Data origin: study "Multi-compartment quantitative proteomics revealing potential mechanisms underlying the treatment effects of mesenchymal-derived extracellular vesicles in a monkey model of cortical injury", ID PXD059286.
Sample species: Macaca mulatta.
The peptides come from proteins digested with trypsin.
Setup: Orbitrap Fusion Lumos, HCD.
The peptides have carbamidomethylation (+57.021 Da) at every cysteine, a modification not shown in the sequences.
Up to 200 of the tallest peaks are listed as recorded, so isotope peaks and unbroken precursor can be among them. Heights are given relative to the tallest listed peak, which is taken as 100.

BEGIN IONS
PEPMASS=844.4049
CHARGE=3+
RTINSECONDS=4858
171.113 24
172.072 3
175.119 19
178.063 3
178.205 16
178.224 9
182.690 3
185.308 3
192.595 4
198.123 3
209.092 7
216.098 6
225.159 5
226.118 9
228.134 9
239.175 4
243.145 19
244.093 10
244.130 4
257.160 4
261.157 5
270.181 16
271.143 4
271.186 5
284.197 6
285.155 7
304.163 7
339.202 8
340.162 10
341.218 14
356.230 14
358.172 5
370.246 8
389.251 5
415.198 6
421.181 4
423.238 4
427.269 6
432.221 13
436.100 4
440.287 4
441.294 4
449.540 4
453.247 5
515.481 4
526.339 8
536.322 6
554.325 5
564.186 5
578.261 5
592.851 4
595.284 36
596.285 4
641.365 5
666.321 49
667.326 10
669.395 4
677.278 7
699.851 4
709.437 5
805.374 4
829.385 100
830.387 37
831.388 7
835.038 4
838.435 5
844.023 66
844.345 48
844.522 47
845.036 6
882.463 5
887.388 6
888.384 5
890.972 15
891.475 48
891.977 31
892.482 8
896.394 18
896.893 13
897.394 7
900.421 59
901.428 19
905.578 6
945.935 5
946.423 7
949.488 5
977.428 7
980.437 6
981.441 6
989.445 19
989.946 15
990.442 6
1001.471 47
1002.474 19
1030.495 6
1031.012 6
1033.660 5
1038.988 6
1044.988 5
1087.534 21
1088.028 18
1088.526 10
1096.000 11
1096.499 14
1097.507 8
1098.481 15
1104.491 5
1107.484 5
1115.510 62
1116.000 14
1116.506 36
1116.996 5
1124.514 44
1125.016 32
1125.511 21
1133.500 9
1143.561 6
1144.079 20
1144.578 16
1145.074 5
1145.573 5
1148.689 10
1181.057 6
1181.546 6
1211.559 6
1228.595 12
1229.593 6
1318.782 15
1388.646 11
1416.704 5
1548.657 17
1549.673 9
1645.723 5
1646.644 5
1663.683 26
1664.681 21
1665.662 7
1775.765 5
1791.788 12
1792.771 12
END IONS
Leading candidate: GLLGGGVSVKDCCLNTAYAYQER - 0.99
Share of listed intensity explained: 56%
Measured neutral mass: 2530.193 Da
Fragment annotation: 171.113 (b2), 172.072 (int(GGG)), 175.119 (y1), 216.098 (int(NT)), 228.134 (int(LN)), 244.130 (int(KD)), 271.143 (int(GGGV)), 284.197 (b3), 285.155 (int(LGGG)), 304.163 (y2), 341.218 (b4), 415.198 (y6++), 432.221 (y3), 526.339 (a7), 536.322 (b7-H2O), 554.325 (b7), 578.261 (y4-NH3), 595.284 (y4), 596.285 (y4 M+1), 641.365 (b8), 666.321 (y5), 667.326 (y5 M+1), 699.851 (b14-H2O++), 829.385 (y6), 830.387 (y6 M+1), 831.388 (y6 M+2), 887.388 (y14-H2O++), 896.394 (y14++), 896.893 (y14++ M+1), 897.394 (y14++ M+2), 900.421 (y7), 901.428 (y7 M+1), 945.935 (y15++), 980.437 (y16-H2O++), 989.445 (y16++), 989.946 (y16++ M+1), 990.442 (y16++ M+2), 1001.471 (y8), 1002.474 (y8 M+1), 1038.988 (y17++), 1096.000 (y19++), 1096.499 (y19++ M+1), 1098.481 (y9-NH3), 1115.510 (y9), 1116.506 (y9 M+1), 1124.514 (y20++), 1125.016 (y20++ M+1), 1125.511 (y20++ M+2), 1181.057 (y21++), 1211.559 (y10-NH3), 1228.595 (y10), 1229.593 (y10 M+1), 1416.704 (b14), 1548.657 (y12), 1549.673 (y12 M+1), 1646.644 (y13-NH3), 1663.683 (y13), 1664.681 (y13 M+1), 1791.788 (y14)